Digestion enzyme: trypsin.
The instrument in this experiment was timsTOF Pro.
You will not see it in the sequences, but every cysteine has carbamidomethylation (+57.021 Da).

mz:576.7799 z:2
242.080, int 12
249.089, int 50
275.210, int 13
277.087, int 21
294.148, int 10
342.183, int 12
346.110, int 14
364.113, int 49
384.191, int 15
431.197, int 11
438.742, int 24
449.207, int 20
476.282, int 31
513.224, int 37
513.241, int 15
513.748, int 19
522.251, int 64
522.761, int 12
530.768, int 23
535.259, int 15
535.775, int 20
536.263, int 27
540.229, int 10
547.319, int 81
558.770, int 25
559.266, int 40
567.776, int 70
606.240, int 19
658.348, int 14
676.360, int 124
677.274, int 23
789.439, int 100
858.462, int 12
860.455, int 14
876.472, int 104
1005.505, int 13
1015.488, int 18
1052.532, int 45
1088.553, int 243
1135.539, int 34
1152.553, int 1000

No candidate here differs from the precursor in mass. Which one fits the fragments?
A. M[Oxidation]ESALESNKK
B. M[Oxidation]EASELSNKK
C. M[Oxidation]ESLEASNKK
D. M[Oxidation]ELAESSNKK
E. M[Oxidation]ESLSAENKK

Answer: C
Matched b and y ions by option: 9 for A, 7 for B, 12 for C, 7 for D and 8 for E.

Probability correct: 0.99
Ions assigned: a2 = 249.089 | y2 = 275.210 | b2 = 277.087 | b3-H2O = 346.110 | b3 = 364.113 | y8 2+ = 438.742 | y4 = 476.282 | y5 = 547.319 | precursor-H2O 2+ = 567.776 | b5 = 606.240 | y6-H2O = 658.348 | y6 = 676.360 | b6 = 677.274 | y7 = 789.439 | y8-H2O = 858.462 | y8 = 876.472 | y9 = 1005.505 | precursor = 1152.553